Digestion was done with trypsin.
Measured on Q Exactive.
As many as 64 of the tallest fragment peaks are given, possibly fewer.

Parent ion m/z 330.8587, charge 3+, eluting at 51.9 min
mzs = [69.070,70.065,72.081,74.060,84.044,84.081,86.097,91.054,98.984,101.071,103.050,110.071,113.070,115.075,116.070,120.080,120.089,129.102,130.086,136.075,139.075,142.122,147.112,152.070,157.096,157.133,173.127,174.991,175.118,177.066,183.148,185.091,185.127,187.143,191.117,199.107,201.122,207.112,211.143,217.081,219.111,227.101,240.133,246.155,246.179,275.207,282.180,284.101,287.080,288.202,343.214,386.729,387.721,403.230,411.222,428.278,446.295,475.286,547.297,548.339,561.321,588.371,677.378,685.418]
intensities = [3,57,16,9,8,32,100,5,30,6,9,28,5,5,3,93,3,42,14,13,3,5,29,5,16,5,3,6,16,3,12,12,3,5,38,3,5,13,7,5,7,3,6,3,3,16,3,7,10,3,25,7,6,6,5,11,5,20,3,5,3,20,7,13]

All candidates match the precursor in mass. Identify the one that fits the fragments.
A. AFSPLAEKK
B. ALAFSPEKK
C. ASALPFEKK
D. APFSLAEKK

A: AFSPLAEKK. Tally of matched b and y ions: 9 for A, 5 for B, 3 for C and 5 for D.

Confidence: very high
Annotation: 86.097 [immonium L/I]; 120.080 [immonium F]; 70.065 [immonium P]; 129.102 [y1-H2O+]; 191.117 [a2+]; 84.081 [immonium K-NH3]; 147.112 [y1+]; 343.214 [y6++]; 588.371 [y5+]; 475.286 [y4+]; 275.207 [y2+]; 157.096 [int. SP-CO]; 130.086 [y1-NH3+]; 685.418 [y6+]; 183.148 [int. PL-CO]; 185.091 [int. SP]; 74.060 [y1++]; 84.044 [immonium E-H2O]; 386.729 [y7++]; 211.143 [int. PL]; 219.111 [b2+]; 411.222 [int. PLAE]; 157.133 [int. LA-CO]; 185.127 [int. LA]; 282.180 [int. PLA]